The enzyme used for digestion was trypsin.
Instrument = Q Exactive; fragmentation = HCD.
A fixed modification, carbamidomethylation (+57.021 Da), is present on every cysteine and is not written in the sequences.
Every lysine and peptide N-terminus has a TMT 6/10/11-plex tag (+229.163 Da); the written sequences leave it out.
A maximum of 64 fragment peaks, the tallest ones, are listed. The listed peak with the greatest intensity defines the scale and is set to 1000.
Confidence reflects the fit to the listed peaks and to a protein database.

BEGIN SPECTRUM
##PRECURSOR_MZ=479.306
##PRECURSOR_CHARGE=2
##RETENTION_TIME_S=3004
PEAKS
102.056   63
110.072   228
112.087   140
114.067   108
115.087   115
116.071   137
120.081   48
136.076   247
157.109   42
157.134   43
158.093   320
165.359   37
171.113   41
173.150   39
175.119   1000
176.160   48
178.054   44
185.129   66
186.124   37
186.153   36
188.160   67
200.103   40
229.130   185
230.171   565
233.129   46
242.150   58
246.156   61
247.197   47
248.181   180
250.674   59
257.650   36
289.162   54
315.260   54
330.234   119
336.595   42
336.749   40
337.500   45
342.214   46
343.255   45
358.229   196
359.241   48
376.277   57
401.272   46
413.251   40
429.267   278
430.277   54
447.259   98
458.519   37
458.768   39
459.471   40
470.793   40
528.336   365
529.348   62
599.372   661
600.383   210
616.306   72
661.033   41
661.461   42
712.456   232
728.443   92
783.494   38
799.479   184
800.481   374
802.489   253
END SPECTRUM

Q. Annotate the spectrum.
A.
175.119  y(1)
246.156  y(2)
359.241  y(3)
430.277  y(4)
529.348  y(5)
600.383  y(6)
358.229  b(1)
429.267  b(2)
528.336  b(3)
599.372  b(4)
712.456  b(5)
783.494  b(6)
157.109  y(1)-H2O
158.093  y(1)-NH3
229.130  y(2)-NH3
342.214  y(3)-NH3
413.251  y(4)-NH3
330.234  a(1)
401.272  a(2)
470.793  p-NH3²⁺
157.134  internal AL-CO
171.113  internal AV
185.129  internal AL
242.150  internal AVA
112.087  Imm-R-NH3
230.171  intact tag

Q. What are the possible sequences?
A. QAVALAR
Confidence: very strong, 99%

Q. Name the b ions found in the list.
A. b1, b2, b3, b4, b5 and b6.

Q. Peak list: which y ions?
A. y1, y2, y3, y4, y5 and y6.

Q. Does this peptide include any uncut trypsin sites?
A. The peptide contains none.